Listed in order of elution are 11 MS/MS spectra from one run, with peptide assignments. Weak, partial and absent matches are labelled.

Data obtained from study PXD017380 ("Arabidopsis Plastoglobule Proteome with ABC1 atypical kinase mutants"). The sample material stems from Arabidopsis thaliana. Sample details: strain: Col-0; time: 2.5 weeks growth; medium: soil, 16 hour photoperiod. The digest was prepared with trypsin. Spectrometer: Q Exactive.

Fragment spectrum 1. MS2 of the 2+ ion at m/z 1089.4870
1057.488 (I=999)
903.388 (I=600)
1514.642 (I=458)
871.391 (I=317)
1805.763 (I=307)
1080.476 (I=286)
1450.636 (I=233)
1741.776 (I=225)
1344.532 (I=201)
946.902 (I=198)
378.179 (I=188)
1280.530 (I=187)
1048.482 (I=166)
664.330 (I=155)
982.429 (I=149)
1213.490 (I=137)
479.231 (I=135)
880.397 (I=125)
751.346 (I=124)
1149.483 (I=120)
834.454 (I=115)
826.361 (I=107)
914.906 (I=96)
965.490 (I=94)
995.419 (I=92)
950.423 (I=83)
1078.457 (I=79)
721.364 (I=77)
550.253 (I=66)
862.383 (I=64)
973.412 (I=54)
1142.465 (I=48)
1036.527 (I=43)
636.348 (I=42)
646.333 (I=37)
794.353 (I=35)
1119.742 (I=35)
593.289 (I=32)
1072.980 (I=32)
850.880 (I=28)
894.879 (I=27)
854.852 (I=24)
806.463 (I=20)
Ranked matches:
1) TIASPGHGIMAM(ox)DESNATC(pam)GK [70%]
2) none of these [30%]
Peak annotations:
1057.488 (I=999) "p-CH4SO++"
903.388 (I=600) "y17++"
1514.642 (I=458) "b15+"
871.391 (I=317) "y17-CH4SO++"
1805.763 (I=307) "y17+"
1080.476 (I=286) "p-H2O++"
1450.636 (I=233) "y14-CH4SO+"
1741.776 (I=225) "y17-CH4SO+"
1344.532 (I=201) "y12+"
946.902 (I=198) "y18++"
378.179 (I=188) "y3+"
1280.530 (I=187) "y12-CH4SO+"
1048.482 (I=166) "unknown"
664.330 (I=155) "b7+"
982.429 (I=149) "y19++"
1213.490 (I=137) "y11+"
479.231 (I=135) "y4+"
880.397 (I=125) "y8+"
751.346 (I=124) "y7+"
1149.483 (I=120) "y11-CH4SO+"
834.454 (I=115) "b9+"
826.361 (I=107) "y15++"
914.906 (I=96) "y18-CH4SO++"
965.490 (I=94) "b10+"
995.419 (I=92) "y9+"
950.423 (I=83) "y19-CH4SO++"
1078.457 (I=79) "y10-CH4SO+"
721.364 (I=77) "b8+"
550.253 (I=66) "unknown"
862.383 (I=64) "y8-H2O+"
973.412 (I=54) "y19-H2O++"
1142.465 (I=48) "y10+"
1036.527 (I=43) "b11+"
636.348 (I=42) "a7+"
646.333 (I=37) "b7-H2O+"
794.353 (I=35) "y15-CH4SO++"
1119.742 (I=35) "unknown"
593.289 (I=32) "int PGHGIM"
1072.980 (I=32) "unknown"
850.880 (I=28) "unknown"
894.879 (I=27) "y17-NH3++"
854.852 (I=24) "y16++"
806.463 (I=20) "unknown"

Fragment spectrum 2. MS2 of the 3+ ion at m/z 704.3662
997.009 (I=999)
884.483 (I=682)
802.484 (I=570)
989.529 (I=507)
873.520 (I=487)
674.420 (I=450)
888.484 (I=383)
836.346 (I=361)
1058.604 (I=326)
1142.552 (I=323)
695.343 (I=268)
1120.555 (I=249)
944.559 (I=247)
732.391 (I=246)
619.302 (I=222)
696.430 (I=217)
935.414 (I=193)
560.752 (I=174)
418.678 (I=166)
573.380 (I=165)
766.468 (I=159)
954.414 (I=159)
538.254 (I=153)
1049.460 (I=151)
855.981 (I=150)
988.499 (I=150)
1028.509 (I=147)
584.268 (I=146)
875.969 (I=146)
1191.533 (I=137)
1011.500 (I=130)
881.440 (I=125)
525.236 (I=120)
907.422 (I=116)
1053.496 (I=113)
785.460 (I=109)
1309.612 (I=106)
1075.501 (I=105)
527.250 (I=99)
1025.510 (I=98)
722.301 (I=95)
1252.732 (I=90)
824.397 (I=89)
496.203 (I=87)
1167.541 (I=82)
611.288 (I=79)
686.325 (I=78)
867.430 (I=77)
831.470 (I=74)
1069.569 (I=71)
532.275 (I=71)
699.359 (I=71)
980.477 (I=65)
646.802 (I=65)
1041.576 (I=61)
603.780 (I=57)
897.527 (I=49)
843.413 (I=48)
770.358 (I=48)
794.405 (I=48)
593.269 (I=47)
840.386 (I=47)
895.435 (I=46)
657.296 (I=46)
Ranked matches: unknown

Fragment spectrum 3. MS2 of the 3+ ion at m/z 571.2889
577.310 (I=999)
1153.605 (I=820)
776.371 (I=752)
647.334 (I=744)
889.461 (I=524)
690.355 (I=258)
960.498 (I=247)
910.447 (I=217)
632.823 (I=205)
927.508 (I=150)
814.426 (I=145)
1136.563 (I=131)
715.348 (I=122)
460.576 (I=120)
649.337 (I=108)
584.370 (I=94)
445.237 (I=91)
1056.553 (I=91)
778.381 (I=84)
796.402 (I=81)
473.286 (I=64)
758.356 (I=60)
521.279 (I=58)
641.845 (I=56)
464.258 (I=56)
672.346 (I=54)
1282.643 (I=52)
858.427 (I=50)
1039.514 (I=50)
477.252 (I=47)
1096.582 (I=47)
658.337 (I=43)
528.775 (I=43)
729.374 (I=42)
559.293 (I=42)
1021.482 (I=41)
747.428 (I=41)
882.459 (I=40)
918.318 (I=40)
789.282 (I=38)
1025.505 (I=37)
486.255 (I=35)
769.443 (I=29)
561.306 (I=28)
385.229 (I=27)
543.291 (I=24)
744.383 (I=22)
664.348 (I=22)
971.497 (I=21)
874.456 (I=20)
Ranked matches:
1) AGGFPEPEIVH(cam)YNPK [70%]
2) none of these [30%]
Peak annotations:
577.310 (I=999) "y9++"
1153.605 (I=820) "y9+"
776.371 (I=752) "unknown"
647.334 (I=744) "unknown"
889.461 (I=524) "unknown"
690.355 (I=258) "y11++"
960.498 (I=247) "unknown"
910.447 (I=217) "unknown"
632.823 (I=205) "y10-H2O++"
927.508 (I=150) "y7+"
814.426 (I=145) "y6+"
1136.563 (I=131) "unknown"
715.348 (I=122) "y5+"
460.576 (I=120) "unknown"
649.337 (I=108) "unknown"
584.370 (I=94) "unknown"
445.237 (I=91) "unknown"
1056.553 (I=91) "y8+"
778.381 (I=84) "unknown"
796.402 (I=81) "int PEIVH(cam)Y"
473.286 (I=64) "unknown"
758.356 (I=60) "unknown"
521.279 (I=58) "y4+"
641.845 (I=56) "unknown"
464.258 (I=56) "y7++"
672.346 (I=54) "unknown"
1282.643 (I=52) "y10+"
858.427 (I=50) "unknown"
1039.514 (I=50) "unknown"
477.252 (I=47) "unknown"
1096.582 (I=47) "unknown"
658.337 (I=43) "unknown"
528.775 (I=43) "y8++"
729.374 (I=42) "unknown"
559.293 (I=42) "unknown"
1021.482 (I=41) "unknown"
747.428 (I=41) "unknown"
882.459 (I=40) "unknown"
918.318 (I=40) "unknown"
789.282 (I=38) "unknown"
1025.505 (I=37) "unknown"
486.255 (I=35) "unknown"
769.443 (I=29) "unknown"
561.306 (I=28) "unknown"
385.229 (I=27) "unknown"
543.291 (I=24) "unknown"
744.383 (I=22) "unknown"
664.348 (I=22) "unknown"
971.497 (I=21) "unknown"
874.456 (I=20) "unknown"

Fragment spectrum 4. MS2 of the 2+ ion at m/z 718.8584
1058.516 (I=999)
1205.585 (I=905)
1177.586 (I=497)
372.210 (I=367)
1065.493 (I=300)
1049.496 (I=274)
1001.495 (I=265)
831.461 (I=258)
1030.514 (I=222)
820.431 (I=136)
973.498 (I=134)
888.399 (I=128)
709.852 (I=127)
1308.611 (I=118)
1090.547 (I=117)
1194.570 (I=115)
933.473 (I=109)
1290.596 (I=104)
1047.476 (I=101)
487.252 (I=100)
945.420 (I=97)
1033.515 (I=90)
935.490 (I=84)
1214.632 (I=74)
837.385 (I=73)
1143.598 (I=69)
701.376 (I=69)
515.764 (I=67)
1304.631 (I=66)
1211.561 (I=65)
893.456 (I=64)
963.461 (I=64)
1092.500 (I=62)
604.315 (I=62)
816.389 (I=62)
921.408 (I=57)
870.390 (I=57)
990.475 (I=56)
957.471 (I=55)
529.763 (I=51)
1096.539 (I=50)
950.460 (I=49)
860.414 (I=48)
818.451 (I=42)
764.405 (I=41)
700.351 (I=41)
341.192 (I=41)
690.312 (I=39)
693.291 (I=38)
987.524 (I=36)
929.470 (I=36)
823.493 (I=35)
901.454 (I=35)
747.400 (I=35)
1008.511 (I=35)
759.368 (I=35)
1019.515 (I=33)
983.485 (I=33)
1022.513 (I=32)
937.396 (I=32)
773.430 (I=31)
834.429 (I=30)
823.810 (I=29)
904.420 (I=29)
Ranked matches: no peptide assigned

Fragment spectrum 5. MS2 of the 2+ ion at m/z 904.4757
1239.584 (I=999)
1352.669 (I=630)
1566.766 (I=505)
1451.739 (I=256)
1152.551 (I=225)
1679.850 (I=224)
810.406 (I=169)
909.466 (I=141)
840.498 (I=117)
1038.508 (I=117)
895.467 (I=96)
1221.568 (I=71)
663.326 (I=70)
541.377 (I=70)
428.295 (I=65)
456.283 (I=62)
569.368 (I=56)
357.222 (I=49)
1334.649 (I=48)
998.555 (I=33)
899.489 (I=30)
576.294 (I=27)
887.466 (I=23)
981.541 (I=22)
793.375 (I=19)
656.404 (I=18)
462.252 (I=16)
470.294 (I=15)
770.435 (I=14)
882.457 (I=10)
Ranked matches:
1) KLDVISNEVFSNC(cam)LR(me) [90%]
Cleavages seen: 12 of 14
Peak annotations:
1239.584 (I=999) "y10+"
1352.669 (I=630) "y11+"
1566.766 (I=505) "y13+"
1451.739 (I=256) "y12+"
1152.551 (I=225) "y9+"
1679.850 (I=224) "y14+"
810.406 (I=169) "unknown"
909.466 (I=141) "y7+"
840.498 (I=117) "unknown"
1038.508 (I=117) "y8+"
895.467 (I=96) "p-H2O++"
1221.568 (I=71) "y10-H2O+"
663.326 (I=70) "y5+"
541.377 (I=70) "a5+"
428.295 (I=65) "unknown"
456.283 (I=62) "b4+"
569.368 (I=56) "b5+"
357.222 (I=49) "unknown"
1334.649 (I=48) "y11-H2O+"
998.555 (I=33) "b9+"
899.489 (I=30) "b8+"
576.294 (I=27) "y4+"
887.466 (I=23) "unknown"
981.541 (I=22) "unknown"
793.375 (I=19) "y6-NH3+"
656.404 (I=18) "b6+"
462.252 (I=16) "y3+"
470.294 (I=15) "unknown"
770.435 (I=14) "unknown"
882.457 (I=10) "b8-NH3+"

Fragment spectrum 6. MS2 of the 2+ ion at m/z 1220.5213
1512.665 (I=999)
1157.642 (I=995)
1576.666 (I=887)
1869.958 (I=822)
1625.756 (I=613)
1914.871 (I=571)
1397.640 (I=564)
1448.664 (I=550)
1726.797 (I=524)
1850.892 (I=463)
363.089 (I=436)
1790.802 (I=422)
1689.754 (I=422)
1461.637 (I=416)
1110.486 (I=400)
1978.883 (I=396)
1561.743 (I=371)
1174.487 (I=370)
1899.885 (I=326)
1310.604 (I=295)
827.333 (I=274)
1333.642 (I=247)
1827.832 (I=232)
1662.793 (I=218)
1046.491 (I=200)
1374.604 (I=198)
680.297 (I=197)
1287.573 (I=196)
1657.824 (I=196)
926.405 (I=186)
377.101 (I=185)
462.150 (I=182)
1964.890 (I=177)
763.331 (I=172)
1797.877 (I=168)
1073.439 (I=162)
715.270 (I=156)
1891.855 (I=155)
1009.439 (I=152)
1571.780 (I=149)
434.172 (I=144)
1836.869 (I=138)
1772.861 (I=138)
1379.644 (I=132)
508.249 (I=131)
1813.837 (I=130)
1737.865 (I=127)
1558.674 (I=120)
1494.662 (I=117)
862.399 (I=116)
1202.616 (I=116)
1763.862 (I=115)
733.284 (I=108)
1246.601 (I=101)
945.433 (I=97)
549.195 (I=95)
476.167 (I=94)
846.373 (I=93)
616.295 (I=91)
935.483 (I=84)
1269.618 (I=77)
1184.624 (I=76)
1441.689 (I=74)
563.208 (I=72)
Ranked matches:
1) C(cam)SDVSTTIDSSLTM(diox)VMGDDM(ox)VK [45%]
2) C(cam)SDVSTTIDSSLTMVM(diox)GDDM(ox)VK [45%]
The site of the modification is ambiguous.
Peak annotations (first sequence):
1512.665 (I=999) "y14-CH4SO+"
1157.642 (I=995) "unknown"
1576.666 (I=887) "y14+"
1869.958 (I=822) "unknown"
1625.756 (I=613) "y15-CH4SO+"
1914.871 (I=571) "y18-CH4SO+"
1397.640 (I=564) "y13-CH4SO+"
1448.664 (I=550) "unknown"
1726.797 (I=524) "y16-CH4SO+"
1850.892 (I=463) "unknown"
363.089 (I=436) "unknown"
1790.802 (I=422) "y16+"
1689.754 (I=422) "y15+"
1461.637 (I=416) "y13+"
1110.486 (I=400) "y10-CH4SO+"
1978.883 (I=396) "y18+"
1561.743 (I=371) "unknown"
1174.487 (I=370) "y10+"
1899.885 (I=326) "unknown"
1310.604 (I=295) "y12-CH4SO+"
827.333 (I=274) "unknown"
1333.642 (I=247) "unknown"
1827.832 (I=232) "unknown"
1662.793 (I=218) "unknown"
1046.491 (I=200) "unknown"
1374.604 (I=198) "y12+"
680.297 (I=197) "y6+"
1287.573 (I=196) "y11+"
1657.824 (I=196) "unknown"
926.405 (I=186) "unknown"
377.101 (I=185) "unknown"
462.150 (I=182) "unknown"
1964.890 (I=177) "unknown"
763.331 (I=172) "unknown"
1797.877 (I=168) "unknown"
1073.439 (I=162) "y9+"
715.270 (I=156) "unknown"
1891.855 (I=155) "y17+"
1009.439 (I=152) "y9-CH4SO+"
1571.780 (I=149) "unknown"
434.172 (I=144) "unknown"
1836.869 (I=138) "unknown"
1772.861 (I=138) "unknown"
1379.644 (I=132) "unknown"
508.249 (I=131) "y4+"
1813.837 (I=130) "unknown"
1737.865 (I=127) "unknown"
1558.674 (I=120) "unknown"
1494.662 (I=117) "unknown"
862.399 (I=116) "unknown"
1202.616 (I=116) "unknown"
1763.862 (I=115) "unknown"
733.284 (I=108) "b7-H2O+"
1246.601 (I=101) "unknown"
945.433 (I=97) "unknown"
549.195 (I=95) "unknown"
476.167 (I=94) "unknown"
846.373 (I=93) "b8-H2O+"
616.295 (I=91) "y6-CH4SO+"
935.483 (I=84) "unknown"
1269.618 (I=77) "unknown"
1184.624 (I=76) "unknown"
1441.689 (I=74) "unknown"
563.208 (I=72) "unknown"

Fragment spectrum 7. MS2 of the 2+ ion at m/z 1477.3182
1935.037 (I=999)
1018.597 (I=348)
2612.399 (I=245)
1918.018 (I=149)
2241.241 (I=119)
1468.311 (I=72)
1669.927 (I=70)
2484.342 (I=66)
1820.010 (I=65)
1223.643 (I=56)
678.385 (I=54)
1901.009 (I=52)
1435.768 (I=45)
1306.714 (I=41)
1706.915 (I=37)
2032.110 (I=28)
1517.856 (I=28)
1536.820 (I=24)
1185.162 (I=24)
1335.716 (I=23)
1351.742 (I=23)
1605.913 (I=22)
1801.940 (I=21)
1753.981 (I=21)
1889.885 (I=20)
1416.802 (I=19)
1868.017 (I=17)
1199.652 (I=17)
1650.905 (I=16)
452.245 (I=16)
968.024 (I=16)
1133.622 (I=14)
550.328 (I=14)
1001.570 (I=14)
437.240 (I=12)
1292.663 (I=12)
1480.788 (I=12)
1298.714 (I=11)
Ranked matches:
1) NGIAVEKPIYNHVTGLLDPPELIQPPK via the M+1 peak [90%]
Cleavages seen: 12 of 26
Organism: Arabidopsis thaliana
Peak annotations:
1935.037 (I=999) "b18+"
1018.597 (I=348) "y9+"
2612.399 (I=245) "b24+"
1918.018 (I=149) "b18-NH3+"
2241.241 (I=119) "y20+"
1468.311 (I=72) "p-NH3++"
1669.927 (I=70) "unknown"
2484.342 (I=66) "b23+"
1820.010 (I=65) "b17+"
1223.643 (I=56) "unknown"
678.385 (I=54) "int PPELIQ"
1901.009 (I=52) "unknown"
1435.768 (I=45) "b13+"
1306.714 (I=41) "b24++"
1706.915 (I=37) "b16+"
2032.110 (I=28) "b19+"
1517.856 (I=28) "y14+"
1536.820 (I=24) "b14+"
1185.162 (I=24) "y21++"
1335.716 (I=23) "unknown"
1351.742 (I=23) "unknown"
1605.913 (I=22) "unknown"
1801.940 (I=21) "unknown"
1753.981 (I=21) "y16+"
1889.885 (I=20) "unknown"
1416.802 (I=19) "y13+"
1868.017 (I=17) "y17+"
1199.652 (I=17) "b11+"
1650.905 (I=16) "unknown"
452.245 (I=16) "y4-NH3+"
968.024 (I=16) "b18++"
1133.622 (I=14) "y10+"
550.328 (I=14) "int PPELI"
1001.570 (I=14) "y9-NH3+"
437.240 (I=12) "int PPEL"
1292.663 (I=12) "unknown"
1480.788 (I=12) "unknown"
1298.714 (I=11) "unknown"

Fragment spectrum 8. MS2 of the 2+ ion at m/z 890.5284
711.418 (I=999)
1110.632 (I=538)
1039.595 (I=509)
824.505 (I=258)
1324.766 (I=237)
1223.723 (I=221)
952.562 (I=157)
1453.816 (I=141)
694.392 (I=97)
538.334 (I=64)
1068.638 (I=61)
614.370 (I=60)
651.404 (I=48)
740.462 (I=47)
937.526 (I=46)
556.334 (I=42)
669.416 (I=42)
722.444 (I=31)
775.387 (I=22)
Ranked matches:
1) VLLETLASQLPPQTIR via the M+1 peak [99%]
Cleavages seen: 9 of 15
Peak annotations:
711.418 (I=999) "y6+"
1110.632 (I=538) "y10+"
1039.595 (I=509) "y9+"
824.505 (I=258) "y7+"
1324.766 (I=237) "y12+"
1223.723 (I=221) "y11+"
952.562 (I=157) "y8+"
1453.816 (I=141) "y13+"
694.392 (I=97) "y6-NH3+"
538.334 (I=64) "unknown"
1068.638 (I=61) "b10+"
614.370 (I=60) "y5+"
651.404 (I=48) "b6-H2O+"
740.462 (I=47) "b7+"
937.526 (I=46) "unknown"
556.334 (I=42) "b5+"
669.416 (I=42) "b6+"
722.444 (I=31) "b7-H2O+"
775.387 (I=22) "unknown"

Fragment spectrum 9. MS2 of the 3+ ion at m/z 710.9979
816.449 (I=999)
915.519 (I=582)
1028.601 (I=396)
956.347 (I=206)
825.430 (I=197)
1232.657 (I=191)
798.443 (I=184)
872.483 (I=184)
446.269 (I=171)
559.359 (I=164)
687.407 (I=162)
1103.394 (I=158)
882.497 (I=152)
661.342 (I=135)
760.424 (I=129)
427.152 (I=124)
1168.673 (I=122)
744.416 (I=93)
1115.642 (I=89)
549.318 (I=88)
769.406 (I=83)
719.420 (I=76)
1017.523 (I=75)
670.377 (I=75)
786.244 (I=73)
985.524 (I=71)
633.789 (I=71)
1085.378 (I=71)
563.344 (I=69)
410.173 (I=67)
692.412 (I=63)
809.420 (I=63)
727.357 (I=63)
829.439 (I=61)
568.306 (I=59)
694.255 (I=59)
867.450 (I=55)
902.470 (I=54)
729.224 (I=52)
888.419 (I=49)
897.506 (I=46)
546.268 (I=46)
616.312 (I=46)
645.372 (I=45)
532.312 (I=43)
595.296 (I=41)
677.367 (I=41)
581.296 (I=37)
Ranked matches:
1) DFMDGM(diox)GLGM(ox)LVEQLGELK [50%]
2) DFM(diox)DGMGLGM(ox)LVEQLGELK [40%]
3) none of these [10%]
The site of the modification is ambiguous.
Peak annotations (first sequence):
816.449 (I=999) "y7+"
915.519 (I=582) "y8+"
1028.601 (I=396) "y9+"
956.347 (I=206) "b9+"
825.430 (I=197) "unknown"
1232.657 (I=191) "y11+"
798.443 (I=184) "y7-H2O+"
872.483 (I=184) "unknown"
446.269 (I=171) "y4+"
559.359 (I=164) "unknown"
687.407 (I=162) "y6+"
1103.394 (I=158) "b10+"
882.497 (I=152) "unknown"
661.342 (I=135) "unknown"
760.424 (I=129) "unknown"
427.152 (I=124) "unknown"
1168.673 (I=122) "unknown"
744.416 (I=93) "unknown"
1115.642 (I=89) "unknown"
549.318 (I=88) "unknown"
769.406 (I=83) "unknown"
719.420 (I=76) "unknown"
1017.523 (I=75) "unknown"
670.377 (I=75) "y6-NH3+"
786.244 (I=73) "b7+"
985.524 (I=71) "unknown"
633.789 (I=71) "unknown"
1085.378 (I=71) "b10-H2O+"
563.344 (I=69) "unknown"
410.173 (I=67) "unknown"
692.412 (I=63) "unknown"
809.420 (I=63) "unknown"
727.357 (I=63) "unknown"
829.439 (I=61) "unknown"
568.306 (I=59) "unknown"
694.255 (I=59) "unknown"
867.450 (I=55) "unknown"
902.470 (I=54) "unknown"
729.224 (I=52) "b6+"
888.419 (I=49) "unknown"
897.506 (I=46) "y8-H2O+"
546.268 (I=46) "unknown"
616.312 (I=46) "unknown"
645.372 (I=45) "unknown"
532.312 (I=43) "unknown"
595.296 (I=41) "unknown"
677.367 (I=41) "unknown"
581.296 (I=37) "unknown"

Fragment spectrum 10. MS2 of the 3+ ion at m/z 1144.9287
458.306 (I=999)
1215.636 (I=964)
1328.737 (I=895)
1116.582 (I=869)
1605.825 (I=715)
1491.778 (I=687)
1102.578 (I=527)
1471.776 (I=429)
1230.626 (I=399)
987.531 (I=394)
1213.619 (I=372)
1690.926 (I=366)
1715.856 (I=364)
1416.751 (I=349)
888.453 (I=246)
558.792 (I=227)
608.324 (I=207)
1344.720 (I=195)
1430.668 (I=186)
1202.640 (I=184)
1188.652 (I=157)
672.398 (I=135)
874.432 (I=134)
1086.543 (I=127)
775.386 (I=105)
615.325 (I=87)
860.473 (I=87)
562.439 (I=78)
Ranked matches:
1) GRPFSETLVEVLYNINEQLQTDDVDVPLTK [90%]
Cleavages seen: 13 of 29
Peak annotations:
458.306 (I=999) "y4+"
1215.636 (I=964) "b11+"
1328.737 (I=895) "b12+"
1116.582 (I=869) "b10+"
1605.825 (I=715) "b14+"
1491.778 (I=687) "b13+"
1102.578 (I=527) "y10+"
1471.776 (I=429) "y13+"
1230.626 (I=399) "y11+"
987.531 (I=394) "b9+"
1213.619 (I=372) "y11-NH3+"
1690.926 (I=366) "unknown"
1715.856 (I=364) "unknown"
1416.751 (I=349) "unknown"
888.453 (I=246) "b8+"
558.792 (I=227) "b10++"
608.324 (I=207) "b11++"
1344.720 (I=195) "unknown"
1430.668 (I=186) "unknown"
1202.640 (I=184) "unknown"
1188.652 (I=157) "unknown"
672.398 (I=135) "y6+"
874.432 (I=134) "unknown"
1086.543 (I=127) "unknown"
775.386 (I=105) "b7+"
615.325 (I=87) "unknown"
860.473 (I=87) "a8+"
562.439 (I=78) "unknown"

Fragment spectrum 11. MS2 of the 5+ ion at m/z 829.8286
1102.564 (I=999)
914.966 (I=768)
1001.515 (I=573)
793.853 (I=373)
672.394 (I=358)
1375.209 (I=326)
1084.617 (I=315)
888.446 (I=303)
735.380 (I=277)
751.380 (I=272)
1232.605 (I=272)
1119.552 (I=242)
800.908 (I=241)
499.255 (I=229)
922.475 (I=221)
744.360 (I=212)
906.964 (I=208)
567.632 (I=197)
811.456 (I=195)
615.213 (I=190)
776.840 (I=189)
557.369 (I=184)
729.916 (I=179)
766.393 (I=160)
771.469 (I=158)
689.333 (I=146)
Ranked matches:
1) AQEAVVN(deam)GRPFSETLVEVLYNINEQLQTDDVDVPLTK [70%]
2) none of these [30%]
Peak annotations:
1102.564 (I=999) "y10+"
914.966 (I=768) "b17++"
1001.515 (I=573) "y9+"
793.853 (I=373) "unknown"
672.394 (I=358) "y6+"
1375.209 (I=326) "unknown"
1084.617 (I=315) "unknown"
888.446 (I=303) "unknown"
735.380 (I=277) "unknown"
751.380 (I=272) "unknown"
1232.605 (I=272) "unknown"
1119.552 (I=242) "unknown"
800.908 (I=241) "b15++"
499.255 (I=229) "b5+"
922.475 (I=221) "unknown"
744.360 (I=212) "b14++"
906.964 (I=208) "unknown"
567.632 (I=197) "unknown"
811.456 (I=195) "unknown"
615.213 (I=190) "unknown"
776.840 (I=189) "unknown"
557.369 (I=184) "y5+"
729.916 (I=179) "unknown"
766.393 (I=160) "unknown"
771.469 (I=158) "y7+"
689.333 (I=146) "unknown"